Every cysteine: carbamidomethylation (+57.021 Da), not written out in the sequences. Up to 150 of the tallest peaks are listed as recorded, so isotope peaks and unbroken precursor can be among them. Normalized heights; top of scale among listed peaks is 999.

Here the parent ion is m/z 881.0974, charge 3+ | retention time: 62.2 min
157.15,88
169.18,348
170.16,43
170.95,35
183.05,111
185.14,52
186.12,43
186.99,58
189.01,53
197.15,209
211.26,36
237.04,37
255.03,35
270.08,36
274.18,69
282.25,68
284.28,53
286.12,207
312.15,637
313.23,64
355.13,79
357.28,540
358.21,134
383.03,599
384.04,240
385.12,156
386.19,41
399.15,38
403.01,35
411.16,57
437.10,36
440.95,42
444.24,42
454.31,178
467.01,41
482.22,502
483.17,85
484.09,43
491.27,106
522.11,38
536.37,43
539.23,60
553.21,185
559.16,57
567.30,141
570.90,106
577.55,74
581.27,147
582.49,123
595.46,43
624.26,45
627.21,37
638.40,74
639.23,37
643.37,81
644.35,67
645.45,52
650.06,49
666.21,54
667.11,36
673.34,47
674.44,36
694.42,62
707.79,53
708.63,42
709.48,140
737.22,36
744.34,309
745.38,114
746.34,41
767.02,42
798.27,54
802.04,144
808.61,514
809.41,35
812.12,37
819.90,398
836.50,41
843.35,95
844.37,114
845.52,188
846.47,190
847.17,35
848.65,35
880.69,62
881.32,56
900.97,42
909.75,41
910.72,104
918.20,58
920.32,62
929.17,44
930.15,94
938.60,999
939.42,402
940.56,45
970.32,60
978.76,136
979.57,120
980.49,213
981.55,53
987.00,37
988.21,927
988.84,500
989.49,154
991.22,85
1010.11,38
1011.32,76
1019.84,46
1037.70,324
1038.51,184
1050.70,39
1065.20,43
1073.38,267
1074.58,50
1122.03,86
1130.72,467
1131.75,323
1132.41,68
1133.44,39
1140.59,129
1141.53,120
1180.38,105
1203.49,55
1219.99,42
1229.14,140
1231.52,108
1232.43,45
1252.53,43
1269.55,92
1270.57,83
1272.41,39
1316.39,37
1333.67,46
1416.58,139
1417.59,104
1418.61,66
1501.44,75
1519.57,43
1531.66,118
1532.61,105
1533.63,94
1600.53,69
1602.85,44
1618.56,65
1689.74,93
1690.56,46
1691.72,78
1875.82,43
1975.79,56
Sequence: LAPVDAVVGESADFECHVTGTQ[Deamidated]PIK (0.65); else LAPVDAVVGESADFECHVTGTQPIK via the M+1 peak (0.10)
Neutral mass: 2640.270 Da
Peak annotations, taking the likeliest candidate: a2 = 157.15 | b2 = 185.14 | b3 = 282.25 | y3 = 357.28 | y3 isotope = 358.21 | y9++ = 491.27 | b6 = 567.30 | y12++ = 709.48 | y13++ = 767.02 | y23+++ = 819.90 | y8 = 844.37 | y16++ = 910.72 | y17-H2O++ = 930.15 | y17++ = 938.60 | y18++ = 988.21 | y19++ = 1037.70 | y20++ = 1073.38 | y21-H2O++ = 1122.03 | y21++ = 1130.72 | y22++ = 1180.38 | y23++ = 1229.14 | y18 = 1975.79

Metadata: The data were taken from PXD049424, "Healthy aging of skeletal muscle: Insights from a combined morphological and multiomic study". The sample originates from Homo sapiens. Enzyme used for proteolysis: trypsin. The instrument in this experiment was Orbitrap Fusion Lumos; ions were fragmented by HCD. Expect fragment mass errors of up to 0.5 m/z.